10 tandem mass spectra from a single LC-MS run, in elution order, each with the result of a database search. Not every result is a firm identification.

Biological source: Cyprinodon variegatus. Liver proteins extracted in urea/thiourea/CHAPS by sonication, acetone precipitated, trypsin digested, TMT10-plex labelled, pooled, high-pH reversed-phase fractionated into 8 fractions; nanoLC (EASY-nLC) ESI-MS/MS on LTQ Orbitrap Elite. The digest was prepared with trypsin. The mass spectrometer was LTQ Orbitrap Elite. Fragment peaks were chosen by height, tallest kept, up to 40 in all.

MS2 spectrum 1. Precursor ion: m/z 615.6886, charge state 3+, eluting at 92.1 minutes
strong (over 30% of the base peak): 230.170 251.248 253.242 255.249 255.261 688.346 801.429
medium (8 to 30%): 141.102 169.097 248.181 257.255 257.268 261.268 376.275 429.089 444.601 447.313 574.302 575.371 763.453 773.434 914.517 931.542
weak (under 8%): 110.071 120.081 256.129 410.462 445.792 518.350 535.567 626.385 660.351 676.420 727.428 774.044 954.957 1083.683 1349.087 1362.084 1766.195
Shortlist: {"[+229.1629]-GASQ[+0.9840]NIIPASTGAAK[+229.1629]": "leaning", "[+229.1629]-GASQN[+0.9840]IIPASTGAAK[+229.1629]": "doubtful"}
The fragments leave the site open.
Annotated peaks under the best match:
376.275  y1
447.313  y2
518.350  y3
575.371  y4
676.420  y5
763.453  y6
931.542  y8
574.302  b4
688.346  b5
801.429  b6
914.517  b7
660.351  a5
773.434  a6
256.129  internal-PAS
230.170  tag ion

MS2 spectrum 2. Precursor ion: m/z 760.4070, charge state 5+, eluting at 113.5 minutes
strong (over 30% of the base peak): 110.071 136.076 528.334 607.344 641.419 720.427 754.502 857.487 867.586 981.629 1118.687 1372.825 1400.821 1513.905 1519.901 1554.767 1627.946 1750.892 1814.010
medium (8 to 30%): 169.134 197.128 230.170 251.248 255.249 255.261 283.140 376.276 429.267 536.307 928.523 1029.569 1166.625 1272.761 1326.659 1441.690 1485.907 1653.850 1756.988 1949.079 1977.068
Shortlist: {"[+229.1629]-AQVIILNHPGQINEGYAPVLDC[+57.0215]HTAHIAC[+57.0215]K[+229.1629]": "confident"}
Elemental formula: C162[13C]8H271N45[15N]2O47S2; Backbone bonds with an ion: 27 of 29; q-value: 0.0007
Annotated peaks:
376.276  y1
536.307  y2
607.344  y3
720.427  y4
857.487  y5
928.523  y6
1029.569  y7
1166.625  y8
1326.659  y9
1441.690  y10
1554.767  y11
1653.850  y12
1750.892  y13
429.267  b2
528.334  b3
641.419  b4
754.502  b5
867.586  b6
981.629  b7
1118.687  b8
1272.761  b10
1400.821  b11
1513.905  b12
1627.946  b13
1756.988  b14
1814.010  b15
1977.068  b16
1372.825  a11
1485.907  a12
1949.079  a16
169.134  internal-PV-CO
197.128  internal-PV
283.140  internal-PGQ
110.071  immonium H
136.076  immonium Y
230.170  tag ion

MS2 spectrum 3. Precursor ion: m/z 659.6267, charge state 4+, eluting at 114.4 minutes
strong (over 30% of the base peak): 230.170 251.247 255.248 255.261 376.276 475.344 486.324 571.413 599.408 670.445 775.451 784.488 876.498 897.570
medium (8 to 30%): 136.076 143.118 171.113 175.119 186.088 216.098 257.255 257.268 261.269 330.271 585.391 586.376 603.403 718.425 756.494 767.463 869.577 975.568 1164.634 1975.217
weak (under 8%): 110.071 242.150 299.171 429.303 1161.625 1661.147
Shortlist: {"K[+229.1629]AGIANLYGIAGSTNVTGDQVK[+229.1629]": "fairly confident"}
Elemental formula: C110[13C]8H197N29[15N]2O36; Backbone bonds with an ion: 13 of 21; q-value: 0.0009
Annotated peaks:
376.276  y1
475.344  y2
603.403  y3
718.425  y4
775.451  y5
876.498  y6
975.568  y7
429.303  b2
486.324  b3
599.408  b4
670.445  b5
784.488  b6
897.570  b7
585.391  y3-H2O
586.376  y3-NH3
767.463  b6-NH3
330.271  a1
571.413  a4
756.494  a6
869.577  a7
143.118  internal-GI-CO
171.113  internal-GI
186.088  internal-AN
216.098  internal-TN
242.150  internal-AGI
299.171  internal-IAN
136.076  immonium Y
230.170  tag ion

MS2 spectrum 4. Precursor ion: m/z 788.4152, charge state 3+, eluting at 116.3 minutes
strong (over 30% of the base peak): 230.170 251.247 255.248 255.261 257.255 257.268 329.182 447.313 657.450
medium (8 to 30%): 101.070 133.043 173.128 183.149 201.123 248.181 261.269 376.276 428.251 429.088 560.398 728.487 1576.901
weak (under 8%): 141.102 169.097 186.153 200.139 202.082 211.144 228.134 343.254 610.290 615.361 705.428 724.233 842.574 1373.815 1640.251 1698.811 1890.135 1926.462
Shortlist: {"SLQVVSNASC[+57.0215]TTNC[+57.0215]LAPLAK[+229.1629]": "fairly confident"}
Elemental formula: C96[13C]4H172N27[15N]O33S2; Backbone bonds with an ion: 8 of 19; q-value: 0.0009; Protein's organism: Cyprinodon variegatus
Annotated peaks:
376.276  y1
447.313  y2
560.398  y3
657.450  y4
728.487  y5
201.123  b2
329.182  b3
428.251  b4
173.128  a2
141.102  internal-AP-CO
169.097  internal-AP
183.149  internal-PL-CO
200.139  internal-QV-CO
202.082  internal-SN
211.144  internal-PL
228.134  internal-QV
101.070  immonium Q
133.043  immonium C(cam)
230.170  tag ion

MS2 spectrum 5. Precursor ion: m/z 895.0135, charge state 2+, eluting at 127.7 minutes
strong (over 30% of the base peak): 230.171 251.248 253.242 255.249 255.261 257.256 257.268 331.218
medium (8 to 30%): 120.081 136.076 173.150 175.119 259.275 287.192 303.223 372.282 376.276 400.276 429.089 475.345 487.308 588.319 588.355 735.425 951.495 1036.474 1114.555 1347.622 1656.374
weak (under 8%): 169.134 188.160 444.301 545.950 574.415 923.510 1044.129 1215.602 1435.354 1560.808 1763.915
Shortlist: {"[+229.1629]-GISTFSEYTVVK[+229.1629]": "confident"}
Elemental formula: C77[13C]8H135N15[15N]2O24; Backbone bonds with an ion: 10 of 11; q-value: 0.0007; Protein's organism: Cyprinodon variegatus
Annotated peaks:
376.276  y1
475.345  y2
574.415  y3
287.192  b1
400.276  b2
487.308  b3
588.355  b4
735.425  b5
951.495  b7
1114.555  b8
1215.602  b9
372.282  a2
923.510  a7
120.081  immonium F
136.076  immonium Y
230.171  tag ion

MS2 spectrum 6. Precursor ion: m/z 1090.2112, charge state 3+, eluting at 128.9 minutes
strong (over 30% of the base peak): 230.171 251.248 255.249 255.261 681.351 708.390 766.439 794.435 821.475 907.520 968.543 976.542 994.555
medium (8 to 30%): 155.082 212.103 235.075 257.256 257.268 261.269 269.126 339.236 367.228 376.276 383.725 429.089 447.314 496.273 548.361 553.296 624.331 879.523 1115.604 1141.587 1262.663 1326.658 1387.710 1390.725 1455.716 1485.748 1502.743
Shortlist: {"[+229.1629]-HEGAGILSM[+15.9949]ANAGPNTN[+0.9840]GSQFFIC[+57.0215]TAK[+229.1629]": "fairly confident"}
Elemental formula: C135[13C]8H224N36[15N]2O45S2; Backbone bonds with an ion: 19 of 26
Annotated peaks:
376.276  y1
447.314  y2
548.361  y3
708.390  y4
821.475  y5
968.543  y6
1115.604  y7
1387.710  y10
1502.743  y11
367.228  b1
496.273  b2
553.296  b3
624.331  b4
681.351  b5
794.435  b6
907.520  b7
994.555  b8
1141.587  b9
1326.658  b11
976.542  b8-H2O
1262.663  b11-CH4SO
1390.725  b13-CH4SO
339.236  a1
766.439  a6
879.523  a7
155.082  internal-GP
212.103  internal-PN
235.075  internal-SM[+15.9949]
269.126  internal-GPN
230.171  tag ion

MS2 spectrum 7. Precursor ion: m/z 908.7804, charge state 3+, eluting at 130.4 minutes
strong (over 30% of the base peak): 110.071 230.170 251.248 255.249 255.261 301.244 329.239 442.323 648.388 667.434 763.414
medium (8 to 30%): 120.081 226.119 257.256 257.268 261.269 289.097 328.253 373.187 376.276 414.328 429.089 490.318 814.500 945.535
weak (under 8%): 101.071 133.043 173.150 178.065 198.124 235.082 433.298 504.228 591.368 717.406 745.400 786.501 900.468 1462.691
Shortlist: {"[+229.1629]-VIPQFMC[+57.0215]QGGDFTNHN[+0.9840]GTGGK[+229.1629]": "fairly confident"}
Elemental formula: C112[13C]8H184N30[15N]2O36S2; Backbone bonds with an ion: 13 of 20; Protein's organism: Cyprinodon variegatus
Annotated peaks:
376.276  y1
433.298  y2
490.318  y3
591.368  y4
648.388  y5
763.414  y6
900.468  y7
329.239  b1
442.323  b2
667.434  b4
814.500  b5
945.535  b6
1462.691  b11
745.400  y6-H2O
301.244  a1
414.328  a2
786.501  a5
198.124  internal-PQ-CO
226.119  internal-PQ
289.097  internal-C[+57.0215]Q
373.187  internal-PQF
504.228  internal-PQFM
101.071  immonium Q
110.071  immonium H
120.081  immonium F
133.043  immonium C(cam)
230.170  tag ion

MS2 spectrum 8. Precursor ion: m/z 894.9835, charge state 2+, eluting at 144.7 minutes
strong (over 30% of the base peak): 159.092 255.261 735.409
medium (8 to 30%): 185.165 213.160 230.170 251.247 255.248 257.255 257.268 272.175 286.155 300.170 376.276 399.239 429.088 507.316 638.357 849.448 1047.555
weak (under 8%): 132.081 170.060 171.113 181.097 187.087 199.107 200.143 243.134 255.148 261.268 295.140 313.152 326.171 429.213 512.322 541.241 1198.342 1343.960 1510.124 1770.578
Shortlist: {"LVWLETPTNPMMK[+229.1629]": "confident"}
Elemental formula: C79[13C]4H134N17[15N]O21S2; Backbone bonds with an ion: 9 of 12; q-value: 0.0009; Protein's organism: Cyprinodon variegatus
Annotated peaks:
376.276  y1
507.316  y2
638.357  y3
735.409  y4
849.448  y5
1047.555  y7
213.160  b2
399.239  b3
512.322  b4
185.165  a2
171.113  internal-TP-CO
181.097  internal-TP-H2O
199.107  internal-TP
243.134  internal-LE
272.175  internal-WL-CO
286.155  internal-VW
295.140  internal-PTN-H2O
300.170  internal-WL
313.152  internal-PTN
429.213  internal-WLE
541.241  internal-PTNPM
159.092  immonium W
230.170  tag ion

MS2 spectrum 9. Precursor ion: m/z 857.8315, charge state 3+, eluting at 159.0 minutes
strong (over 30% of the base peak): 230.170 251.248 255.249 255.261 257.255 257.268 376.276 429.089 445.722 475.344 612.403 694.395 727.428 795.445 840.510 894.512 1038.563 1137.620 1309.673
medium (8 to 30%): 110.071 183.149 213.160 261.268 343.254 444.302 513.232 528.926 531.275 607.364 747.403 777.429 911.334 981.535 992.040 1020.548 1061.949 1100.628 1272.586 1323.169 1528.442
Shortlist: {"[+229.1629]-LTYSTVSGVN[+0.9840]GPLVILDHVK[+229.1629]": "fairly confident"}
Elemental formula: C112[13C]8H197N25[15N]2O34; Backbone bonds with an ion: 15 of 19; Protein's organism: Cyprinodon variegatus
Annotated peaks:
376.276  y1
475.344  y2
612.403  y3
727.428  y4
840.510  y5
343.254  b1
444.302  b2
607.364  b3
694.395  b4
795.445  b5
894.512  b6
981.535  b7
1038.563  b8
1137.620  b9
1309.673  b11
777.429  b5-H2O
1020.548  b8-H2O
213.160  internal-LV
110.071  immonium H
230.170  tag ion

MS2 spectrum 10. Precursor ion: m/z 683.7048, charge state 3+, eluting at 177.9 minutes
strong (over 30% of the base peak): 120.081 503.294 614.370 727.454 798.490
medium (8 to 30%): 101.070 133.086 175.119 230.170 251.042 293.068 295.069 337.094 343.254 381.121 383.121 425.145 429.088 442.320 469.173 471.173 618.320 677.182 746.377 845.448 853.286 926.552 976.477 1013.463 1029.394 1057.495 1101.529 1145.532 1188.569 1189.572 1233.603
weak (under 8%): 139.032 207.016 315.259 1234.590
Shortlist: {"[+229.1629]-IVGDLAQFMVQN[+0.9840]NLTR": "confident"}
Elemental formula: C87[13C]4H150N23[15N]O27S; Backbone bonds with an ion: 12 of 15; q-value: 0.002
Annotated peaks:
175.119  y1
503.294  y4
618.320  y5
746.377  y6
845.448  y7
976.477  y8
343.254  b1
442.320  b2
614.370  b4
727.454  b5
798.490  b6
926.552  b7
1233.603  y10-H2O
1234.590  y10-NH3
315.259  a1
101.070  immonium Q
120.081  immonium F
230.170  tag ion